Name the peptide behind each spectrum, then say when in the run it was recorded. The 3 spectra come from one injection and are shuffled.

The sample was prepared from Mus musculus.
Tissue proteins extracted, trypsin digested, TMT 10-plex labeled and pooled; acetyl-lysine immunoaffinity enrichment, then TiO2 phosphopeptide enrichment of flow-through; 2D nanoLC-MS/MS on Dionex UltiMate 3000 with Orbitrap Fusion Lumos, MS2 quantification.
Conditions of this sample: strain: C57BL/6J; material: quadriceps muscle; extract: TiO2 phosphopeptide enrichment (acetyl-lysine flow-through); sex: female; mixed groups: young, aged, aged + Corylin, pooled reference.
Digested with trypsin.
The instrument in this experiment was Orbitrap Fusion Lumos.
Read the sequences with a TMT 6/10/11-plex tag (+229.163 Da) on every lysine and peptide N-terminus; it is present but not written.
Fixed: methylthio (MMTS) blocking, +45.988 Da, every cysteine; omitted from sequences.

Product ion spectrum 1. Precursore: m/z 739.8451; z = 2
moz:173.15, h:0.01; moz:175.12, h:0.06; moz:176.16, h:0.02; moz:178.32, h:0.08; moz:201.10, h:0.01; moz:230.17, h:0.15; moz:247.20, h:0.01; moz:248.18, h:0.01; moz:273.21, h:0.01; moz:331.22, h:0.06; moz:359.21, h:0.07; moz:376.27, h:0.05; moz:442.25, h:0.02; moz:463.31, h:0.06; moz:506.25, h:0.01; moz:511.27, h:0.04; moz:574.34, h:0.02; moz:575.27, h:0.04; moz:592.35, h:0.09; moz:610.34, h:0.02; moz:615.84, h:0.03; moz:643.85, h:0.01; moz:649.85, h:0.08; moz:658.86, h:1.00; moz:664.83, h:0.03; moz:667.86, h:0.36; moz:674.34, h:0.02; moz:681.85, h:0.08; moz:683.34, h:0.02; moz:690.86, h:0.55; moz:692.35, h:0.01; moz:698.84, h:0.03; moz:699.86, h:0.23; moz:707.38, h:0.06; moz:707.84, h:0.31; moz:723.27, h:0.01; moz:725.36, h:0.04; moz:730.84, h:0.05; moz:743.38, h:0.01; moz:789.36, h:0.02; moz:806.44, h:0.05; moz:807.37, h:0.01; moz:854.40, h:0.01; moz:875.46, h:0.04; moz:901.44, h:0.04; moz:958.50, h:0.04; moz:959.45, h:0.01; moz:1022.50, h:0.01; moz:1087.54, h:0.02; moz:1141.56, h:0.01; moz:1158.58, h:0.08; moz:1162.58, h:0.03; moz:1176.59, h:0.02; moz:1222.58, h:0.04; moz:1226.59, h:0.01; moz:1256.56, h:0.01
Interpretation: EM(ox)S(ph)VDESK - secure, 99%
Fragment matches: y1 at 376.27, y2 at 463.31, y3 at 592.35, y4 at 707.38, y5 at 806.44, b1 at 359.21, b2 at 506.25, y3-H2O at 574.34, y6-H3PO4 at 875.46, y7-H3PO4 at 1022.50, b2-CH4SO at 442.25, b3-H3PO4 at 575.27, b4-H3PO4 at 674.34, b5-H3PO4 at 789.36, a1 at 331.22, prec-H3PO4++ at 690.86, prec-CH4SO++ at 707.84, prec-H2O++ at 730.84, tag ion at 230.17
Elution time: 22.3 minutes

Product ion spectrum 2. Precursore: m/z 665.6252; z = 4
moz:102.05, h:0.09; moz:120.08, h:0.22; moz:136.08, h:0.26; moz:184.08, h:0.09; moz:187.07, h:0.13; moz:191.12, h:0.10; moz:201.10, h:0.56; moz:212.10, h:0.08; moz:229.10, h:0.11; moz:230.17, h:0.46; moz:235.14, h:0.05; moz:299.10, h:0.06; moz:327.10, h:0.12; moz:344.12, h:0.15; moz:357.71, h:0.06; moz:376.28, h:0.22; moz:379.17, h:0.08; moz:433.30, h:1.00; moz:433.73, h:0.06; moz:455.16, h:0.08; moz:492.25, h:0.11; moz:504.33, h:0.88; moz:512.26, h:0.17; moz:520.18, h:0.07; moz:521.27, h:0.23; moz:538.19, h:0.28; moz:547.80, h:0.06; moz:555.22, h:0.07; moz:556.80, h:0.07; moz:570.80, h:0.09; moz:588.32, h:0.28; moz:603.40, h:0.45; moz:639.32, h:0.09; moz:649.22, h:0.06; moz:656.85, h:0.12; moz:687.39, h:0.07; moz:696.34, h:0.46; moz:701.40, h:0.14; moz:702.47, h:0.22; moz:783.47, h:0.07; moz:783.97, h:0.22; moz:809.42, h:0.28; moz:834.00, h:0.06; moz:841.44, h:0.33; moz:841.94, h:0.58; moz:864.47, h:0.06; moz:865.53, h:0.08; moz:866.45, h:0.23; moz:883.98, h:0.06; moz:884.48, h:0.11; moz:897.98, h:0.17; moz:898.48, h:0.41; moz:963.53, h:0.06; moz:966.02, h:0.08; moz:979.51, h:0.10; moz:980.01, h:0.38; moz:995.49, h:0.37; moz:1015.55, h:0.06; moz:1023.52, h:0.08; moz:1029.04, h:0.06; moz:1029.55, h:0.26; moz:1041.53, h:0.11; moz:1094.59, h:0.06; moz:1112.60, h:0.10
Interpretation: CLFGLGEVDDKIYVVAGK - secure, 99%
Fragment matches: y1 at 376.28, y2 at 433.30, y3 at 504.33, y4 at 603.40, y5 at 702.47, y6 at 865.53, y10++ at 783.47, b1 at 379.17, b2 at 492.25, b3 at 639.32, b4 at 696.34, b5 at 809.42, b6 at 866.45, b7 at 995.49, b11++ at 841.44, b12++ at 897.98, b13++ at 979.51, b14++ at 1029.04, internal GE at 187.07, internal DDK at 588.32, internal VDDK at 687.39, internal DDKI at 701.40, immonium E at 102.05, immonium F at 120.08, immonium Y at 136.08, tag ion at 230.17, b11++ M+1 at 841.94
Elution time: 81.0 minutes

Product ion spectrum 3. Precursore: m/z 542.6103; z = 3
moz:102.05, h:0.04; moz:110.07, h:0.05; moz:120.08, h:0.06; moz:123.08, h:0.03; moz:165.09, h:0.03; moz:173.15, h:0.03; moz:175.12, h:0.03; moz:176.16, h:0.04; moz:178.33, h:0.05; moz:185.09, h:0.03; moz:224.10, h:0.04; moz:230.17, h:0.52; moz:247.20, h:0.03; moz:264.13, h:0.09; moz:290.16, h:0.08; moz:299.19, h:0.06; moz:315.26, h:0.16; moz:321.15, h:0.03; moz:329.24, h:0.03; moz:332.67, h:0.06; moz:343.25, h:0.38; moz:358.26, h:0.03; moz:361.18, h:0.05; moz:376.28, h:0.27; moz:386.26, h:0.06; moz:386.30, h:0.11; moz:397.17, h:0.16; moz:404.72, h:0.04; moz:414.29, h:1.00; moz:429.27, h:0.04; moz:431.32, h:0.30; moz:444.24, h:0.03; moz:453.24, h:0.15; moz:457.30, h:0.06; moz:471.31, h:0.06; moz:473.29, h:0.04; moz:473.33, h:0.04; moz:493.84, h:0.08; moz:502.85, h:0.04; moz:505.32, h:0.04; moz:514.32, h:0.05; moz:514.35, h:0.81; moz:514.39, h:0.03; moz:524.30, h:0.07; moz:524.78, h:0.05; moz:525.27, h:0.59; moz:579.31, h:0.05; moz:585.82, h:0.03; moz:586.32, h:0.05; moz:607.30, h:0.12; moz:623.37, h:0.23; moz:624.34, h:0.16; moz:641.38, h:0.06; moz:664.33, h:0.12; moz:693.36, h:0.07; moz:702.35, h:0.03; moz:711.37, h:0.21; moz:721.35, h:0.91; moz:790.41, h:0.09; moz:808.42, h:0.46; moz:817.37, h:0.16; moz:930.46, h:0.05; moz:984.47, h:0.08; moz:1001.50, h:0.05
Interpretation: S(ph)PLGGPPSVCK - secure, 99%
Fragment matches: y1 at 376.28, y2 at 525.27, y3 at 624.34, y4 at 711.37, y5 at 808.42, y5++ at 404.72, y6++ at 453.24, b1 at 397.17, b3 at 607.30, b4 at 664.33, b5 at 721.35, y1-H2O at 358.26, y4-H2O at 693.36, y5-H2O at 790.41, y6-H2O++ at 444.24, b5-H3PO4 at 623.37, b8-H2O at 984.47, a3 at 579.31, internal PS at 185.09, tag ion at 230.17
Elution time: 56.3 minutes